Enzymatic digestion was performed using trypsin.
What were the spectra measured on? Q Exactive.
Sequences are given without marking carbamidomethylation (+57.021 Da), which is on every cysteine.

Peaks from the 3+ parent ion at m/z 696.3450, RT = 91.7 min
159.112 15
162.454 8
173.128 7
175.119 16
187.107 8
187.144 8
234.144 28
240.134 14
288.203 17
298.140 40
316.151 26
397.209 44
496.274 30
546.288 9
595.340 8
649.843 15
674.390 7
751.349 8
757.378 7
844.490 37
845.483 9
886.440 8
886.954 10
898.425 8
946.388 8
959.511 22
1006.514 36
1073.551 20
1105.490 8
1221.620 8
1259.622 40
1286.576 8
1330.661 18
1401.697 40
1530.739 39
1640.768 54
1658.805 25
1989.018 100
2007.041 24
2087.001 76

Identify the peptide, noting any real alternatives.
DSLIQEAAGENN(deam)GLKEEIR, 0.98

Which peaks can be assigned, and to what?
175.12 = y1, 288.20 = y2, 546.29 = y4, 674.39 = y5, 844.49 = y7, 959.51 = y8, 1073.55 = y9, 1259.62 = y11, 1330.66 = y12, 1401.70 = y13, 1530.74 = y14, 1658.81 = y15, 886.44 = y16^2, 316.15 = b3, 757.38 = b7, 1640.77 = y15-18, 298.14 = b3-18

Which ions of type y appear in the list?
y1, y2, y4, y5, y7, y8, y9, y11, y12, y13, y14, y15 and y16.

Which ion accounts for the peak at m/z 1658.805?
Ion: y15. m/z: 1658.805. Corresponds to the last 15 residues (QEAAGENNGLKEEIR), charge 1+.